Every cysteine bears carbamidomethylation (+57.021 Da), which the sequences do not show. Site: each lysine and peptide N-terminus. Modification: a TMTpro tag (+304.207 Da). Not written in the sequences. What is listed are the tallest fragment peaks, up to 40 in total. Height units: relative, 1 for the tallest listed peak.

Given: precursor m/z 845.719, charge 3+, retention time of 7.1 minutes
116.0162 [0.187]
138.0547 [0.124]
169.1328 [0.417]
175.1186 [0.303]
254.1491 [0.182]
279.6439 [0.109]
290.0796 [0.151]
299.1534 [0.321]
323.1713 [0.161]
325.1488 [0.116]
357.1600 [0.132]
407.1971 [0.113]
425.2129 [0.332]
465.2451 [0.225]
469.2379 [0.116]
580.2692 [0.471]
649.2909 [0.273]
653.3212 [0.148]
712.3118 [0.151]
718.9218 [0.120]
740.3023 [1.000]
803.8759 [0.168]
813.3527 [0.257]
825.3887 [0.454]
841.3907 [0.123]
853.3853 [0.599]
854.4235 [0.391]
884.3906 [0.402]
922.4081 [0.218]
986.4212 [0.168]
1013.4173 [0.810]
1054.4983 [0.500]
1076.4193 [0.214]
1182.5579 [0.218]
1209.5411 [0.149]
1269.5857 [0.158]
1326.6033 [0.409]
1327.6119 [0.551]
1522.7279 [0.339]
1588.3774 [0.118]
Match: CDCICPVGSQGLACEVSYR
Conf.: confident, 99%
Modifications: only the fixed ones; Molecular formula: C97[13C]7H168N28[15N]2O35S4; Monoisotopic mass: 2534.1347 Da; Intensity explained: 72%; Bond coverage: 14 of 18; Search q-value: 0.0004; Protein: Complement component C8 beta chain (C8B, P07358); Residues: 521-539; Organism: Homo sapiens; Neutral mass: 2534.135 Da
Peak annotations: y1 = 175.1186, internal PVG = 254.1491, internal CE = 290.0796, internal CPV = 357.1600, y3-H2O = 407.1971, y3 = 425.2129, b1 = 465.2451, internal PVGSQ = 469.2379, b2 = 580.2692, y5 = 653.3212, a3 = 712.3118, b3 = 740.3023, y6 = 813.3527, a4 = 825.3887, b4 = 853.3853, y7 = 884.3906, b5 = 1013.4173, y9 = 1054.4983, y10 = 1182.5579, b7 = 1209.5411, y11 = 1269.5857, y12 = 1326.6033, y12 isotope = 1327.6119, y14 = 1522.7279

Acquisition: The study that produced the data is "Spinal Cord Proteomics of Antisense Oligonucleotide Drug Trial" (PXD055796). The biological material was derived from Homo sapiens. Sample conditions: run type: fraction series; material: spinal cord tissue; extract: high-pH reversed-phase peptide fraction; fraction: 60. Enzyme: trypsin. Setup: Orbitrap Astral, HCD.